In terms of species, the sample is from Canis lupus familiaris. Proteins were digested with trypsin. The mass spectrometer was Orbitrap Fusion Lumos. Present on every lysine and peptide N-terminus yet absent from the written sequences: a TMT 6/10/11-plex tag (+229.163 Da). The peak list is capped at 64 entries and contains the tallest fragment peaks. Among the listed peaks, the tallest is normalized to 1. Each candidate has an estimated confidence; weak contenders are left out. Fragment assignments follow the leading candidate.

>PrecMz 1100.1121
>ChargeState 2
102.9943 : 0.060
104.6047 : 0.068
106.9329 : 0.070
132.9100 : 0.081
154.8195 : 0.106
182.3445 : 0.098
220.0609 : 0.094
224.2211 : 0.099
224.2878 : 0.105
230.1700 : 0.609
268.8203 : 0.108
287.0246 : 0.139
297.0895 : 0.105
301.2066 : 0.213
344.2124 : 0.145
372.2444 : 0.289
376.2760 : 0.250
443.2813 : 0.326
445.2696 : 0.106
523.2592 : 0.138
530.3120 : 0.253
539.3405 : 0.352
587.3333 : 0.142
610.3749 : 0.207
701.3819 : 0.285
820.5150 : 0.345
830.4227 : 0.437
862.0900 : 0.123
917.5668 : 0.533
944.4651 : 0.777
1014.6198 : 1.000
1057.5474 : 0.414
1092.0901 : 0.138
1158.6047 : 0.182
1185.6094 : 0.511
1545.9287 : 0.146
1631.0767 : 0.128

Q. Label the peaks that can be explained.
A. 376.2760 y1 +K, 539.3405 y2 +Y, 610.3749 y3 +A, 820.5150 y5 +PL, 917.5668 y6 +P, 1014.6198 y7 +P, 301.2066 b1 +A, 372.2444 b2 +A, 443.2813 b3 +A, 530.3120 b4 +S, 587.3333 b5 +G, 701.3819 b6 +N, 830.4227 b7 +E, 944.4651 b8 +N, 1057.5474 b9 +I, 1185.6094 b10 +Q, 230.1700 whole tag

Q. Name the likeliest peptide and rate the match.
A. AAASGNENIQPPPLAYK (very strong, 99%)

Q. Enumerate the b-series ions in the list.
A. b1, b2, b3, b4, b5, b6, b7, b8, b9 and b10.

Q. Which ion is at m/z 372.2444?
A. Peak at m/z 372.2444, assigned b2: the first 2 residues (AA), charge 1+.

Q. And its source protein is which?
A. RAB3 GTPase activating non-catalytic protein subunit 2 (A0A8C0SLQ2), residues 384 to 400 (not unique: other genes encoding it, 5).

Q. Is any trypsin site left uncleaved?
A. No, none.